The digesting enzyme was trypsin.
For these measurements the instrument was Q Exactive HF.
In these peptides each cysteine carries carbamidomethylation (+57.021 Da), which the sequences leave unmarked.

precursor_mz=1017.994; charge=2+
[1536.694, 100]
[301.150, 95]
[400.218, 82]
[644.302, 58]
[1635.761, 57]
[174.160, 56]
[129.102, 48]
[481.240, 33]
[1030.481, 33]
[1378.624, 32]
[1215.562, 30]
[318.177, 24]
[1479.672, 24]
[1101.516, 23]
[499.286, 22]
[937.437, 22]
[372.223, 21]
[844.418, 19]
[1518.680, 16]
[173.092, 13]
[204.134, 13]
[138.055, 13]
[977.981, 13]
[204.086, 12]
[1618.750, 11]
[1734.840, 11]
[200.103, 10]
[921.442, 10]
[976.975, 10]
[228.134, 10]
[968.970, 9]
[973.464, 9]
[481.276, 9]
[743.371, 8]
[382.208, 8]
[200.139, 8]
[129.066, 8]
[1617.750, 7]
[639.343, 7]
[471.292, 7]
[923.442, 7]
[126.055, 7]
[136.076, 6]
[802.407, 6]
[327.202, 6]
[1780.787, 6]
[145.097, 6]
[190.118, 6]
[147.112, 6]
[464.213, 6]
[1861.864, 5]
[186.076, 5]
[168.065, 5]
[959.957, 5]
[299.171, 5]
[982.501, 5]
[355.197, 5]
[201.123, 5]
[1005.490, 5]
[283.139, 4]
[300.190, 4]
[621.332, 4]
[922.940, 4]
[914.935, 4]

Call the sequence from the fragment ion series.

From precursor m/z 1017.994 and charge 2+, the neutral mass comes to 2033.973 Da.

From a start of water plus a proton (19.018), the y ions read from the C-terminal end:
y1 147.112: +128.094 = K
y2 204.134: +57.022 = G
y3 318.177: +114.043 = N
y4 481.240: +163.063 = Y
y5 644.302: +163.062 = Y
y6 743.371: +99.069 = V
y7 844.418: +101.047 = T
y8 973.464: +129.046 = E
y9 1030.481: +57.017 = G
y10 1101.516: +71.035 = A
y11 1215.562: +114.046 = N
y12 1378.624: +163.062 = Y
y13 1479.672: +101.048 = T
y14 1536.694: +57.022 = G
y15 1635.761: +99.067 = V
y16 1734.840: +99.079 = V
Interval from the last y ion to the full peptide (MH+): 300.14 = a gap, perhaps H + Y, or N + W

b ladder as read from the N-terminus, with a proton (1.007) as the base:
b2 173.092: +172.085 = a gap, perhaps A + T
b3 301.150: +128.058 = Q
b4 400.218: +99.068 = V
b5 499.286: +99.068 = V
b(n) 1005.490: +506.204 = a gap (residues unknown)

Sequence with mass gaps: <gap 172.085>QVVGTYNAGETVYYNGK.

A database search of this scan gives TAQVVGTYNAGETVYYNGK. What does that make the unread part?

172.085 Da is TA, whose residues add up to 172.085.
The whole peptide comes to 2033.969 Da, against 2033.973 measured.

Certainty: confident
Peak labels:
147.112  y1
204.134  y2
318.177  y3
481.240  y4
644.302  y5
743.371  y6
844.418  y7
973.464  y8
1030.481  y9
1101.516  y10
1215.562  y11
1378.624  y12
1479.672  y13
1536.694  y14
1635.761  y15
1734.840  y16
173.092  b2
301.150  b3
400.218  b4
499.286  b5
1005.490  b10
129.102  y1-H2O
464.213  y4-NH3
1518.680  y14-H2O
1617.750  y15-H2O
922.940  y17-H2O^2+
923.442  y17-NH3^2+
283.139  b3-H2O
382.208  b4-H2O
481.276  b5-H2O
639.343  b7-H2O
802.407  b8-H2O
145.097  a2
372.223  a4
471.292  a5
129.066  int AG
200.103  int AQ
200.139  int QV-CO
201.123  int TV
228.134  int QV
299.171  int AQV
327.202  int QVV
136.076  imm(Y)
1618.750  y15-H2O isotope